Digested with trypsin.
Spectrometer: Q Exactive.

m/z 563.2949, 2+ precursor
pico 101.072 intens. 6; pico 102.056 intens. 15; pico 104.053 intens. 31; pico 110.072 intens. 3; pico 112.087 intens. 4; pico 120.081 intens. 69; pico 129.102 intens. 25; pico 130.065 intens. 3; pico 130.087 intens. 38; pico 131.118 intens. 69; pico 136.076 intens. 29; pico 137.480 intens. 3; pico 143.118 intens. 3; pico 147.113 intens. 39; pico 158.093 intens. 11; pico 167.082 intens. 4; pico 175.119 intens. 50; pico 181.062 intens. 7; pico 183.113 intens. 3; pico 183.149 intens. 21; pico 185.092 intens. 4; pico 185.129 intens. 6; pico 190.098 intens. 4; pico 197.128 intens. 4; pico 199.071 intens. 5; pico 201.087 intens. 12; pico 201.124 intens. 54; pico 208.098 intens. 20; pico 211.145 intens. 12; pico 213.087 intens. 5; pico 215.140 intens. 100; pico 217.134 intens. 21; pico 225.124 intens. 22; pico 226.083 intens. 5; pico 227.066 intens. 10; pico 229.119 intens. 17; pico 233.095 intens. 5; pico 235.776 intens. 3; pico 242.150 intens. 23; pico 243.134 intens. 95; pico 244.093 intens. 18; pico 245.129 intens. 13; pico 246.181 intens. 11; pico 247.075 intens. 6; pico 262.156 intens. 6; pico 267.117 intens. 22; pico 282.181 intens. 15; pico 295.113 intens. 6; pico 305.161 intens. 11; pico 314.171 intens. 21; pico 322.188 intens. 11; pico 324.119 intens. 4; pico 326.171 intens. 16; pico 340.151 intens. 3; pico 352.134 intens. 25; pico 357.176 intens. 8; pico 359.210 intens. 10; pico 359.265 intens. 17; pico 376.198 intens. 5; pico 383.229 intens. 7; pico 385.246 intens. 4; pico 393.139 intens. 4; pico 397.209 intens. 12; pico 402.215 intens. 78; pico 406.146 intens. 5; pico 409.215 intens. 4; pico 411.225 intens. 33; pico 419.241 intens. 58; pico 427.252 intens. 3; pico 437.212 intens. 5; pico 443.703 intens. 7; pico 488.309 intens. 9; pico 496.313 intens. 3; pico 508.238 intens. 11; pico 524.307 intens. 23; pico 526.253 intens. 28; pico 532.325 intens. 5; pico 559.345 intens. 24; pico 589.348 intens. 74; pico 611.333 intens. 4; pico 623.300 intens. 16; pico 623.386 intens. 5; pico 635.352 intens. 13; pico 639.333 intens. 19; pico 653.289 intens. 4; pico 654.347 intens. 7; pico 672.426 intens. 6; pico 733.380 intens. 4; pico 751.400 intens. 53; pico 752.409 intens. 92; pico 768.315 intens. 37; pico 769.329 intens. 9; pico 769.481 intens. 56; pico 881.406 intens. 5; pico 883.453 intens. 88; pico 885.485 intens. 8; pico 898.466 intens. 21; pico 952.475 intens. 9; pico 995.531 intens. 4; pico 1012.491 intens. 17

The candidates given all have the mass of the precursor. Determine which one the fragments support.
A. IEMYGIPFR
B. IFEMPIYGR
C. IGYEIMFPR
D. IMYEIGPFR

Candidate A, IEMYGIPFR. A count of matched b and y ions gives 9 for A, 2 for B, 3 for C and 6 for D.

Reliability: almost certain, 99%
Interpreted peaks: E immonium at 102.056; M immonium at 104.053; R-NH3 immonium at 112.087; F immonium at 120.081; Y immonium at 136.076; y1-NH3 at 158.093; y1 at 175.119; IP-CO internal at 183.149; IP internal at 211.145; a2 at 215.140; PF-CO internal at 217.134; b2-H2O at 225.124; b2 at 243.134; PF internal at 245.129; MY-CO internal at 267.117; MY internal at 295.113; y2-NH3 at 305.161; y2 at 322.188; MYG internal at 352.134; y3-NH3 at 402.215; y3 at 419.241; y4 at 532.325; y5 at 589.348; y6 at 752.409; y7 at 883.453; y8 at 1012.491
Probably mixed in: LQDPLAELVK/2 at m/z 563.33, with y1 at 147.113; b2 at 242.150; y2 at 246.181; b3 at 357.176; y3 at 359.265; y4 at 488.309; y5 at 559.345; y6 at 672.426; y7 at 769.481